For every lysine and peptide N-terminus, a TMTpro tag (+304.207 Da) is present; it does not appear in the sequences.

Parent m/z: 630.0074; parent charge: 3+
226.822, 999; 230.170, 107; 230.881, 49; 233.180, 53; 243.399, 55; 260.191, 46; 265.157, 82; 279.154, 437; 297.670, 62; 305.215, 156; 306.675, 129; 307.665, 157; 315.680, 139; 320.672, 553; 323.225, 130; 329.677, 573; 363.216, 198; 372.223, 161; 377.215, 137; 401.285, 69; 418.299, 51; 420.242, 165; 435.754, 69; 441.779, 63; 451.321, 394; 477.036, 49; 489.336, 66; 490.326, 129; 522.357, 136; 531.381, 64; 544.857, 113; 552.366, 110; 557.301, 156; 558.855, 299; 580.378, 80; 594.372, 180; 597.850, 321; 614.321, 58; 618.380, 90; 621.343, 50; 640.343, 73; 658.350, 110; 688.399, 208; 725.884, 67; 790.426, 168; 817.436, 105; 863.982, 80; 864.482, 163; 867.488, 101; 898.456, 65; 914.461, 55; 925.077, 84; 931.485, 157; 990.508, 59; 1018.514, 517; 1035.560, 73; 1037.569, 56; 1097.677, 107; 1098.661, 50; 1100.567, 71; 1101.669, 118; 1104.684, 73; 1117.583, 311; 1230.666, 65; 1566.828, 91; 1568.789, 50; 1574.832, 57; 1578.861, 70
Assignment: N[+0.9840]HTIVSNESAEIIR [99%]
Modified residues: deamidation on N1
Calculated mass: 1887.0022 Da
Precursor error: -1.0 ppm
Share of listed intensity explained: 40%
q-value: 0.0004
Neutral mass: 1887.000 Da
Residues the ladder does not order: S9-E11, I12-R14
Peak annotations: 329.68 -> b3++; 320.67 -> b3-H2O++; 1018.51 -> y9; 279.15 -> b2++; 1117.58 -> y10; 688.40 -> y6; 420.24 -> b1; 931.49 -> y8; 305.22 -> intact tag; 557.30 -> b2; 377.22 -> b4-H2O++; 658.35 -> b3; 817.44 -> y7; 640.34 -> b3-H2O; 1100.57 -> y10-NH3; 435.75 -> b5++; 401.29 -> y3; 725.88 -> y13-H2O++; 1230.67 -> y11; 914.46 -> y8-NH3

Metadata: Proteolysis was carried out with trypsin. Acquisition instrument: Orbitrap Fusion Lumos.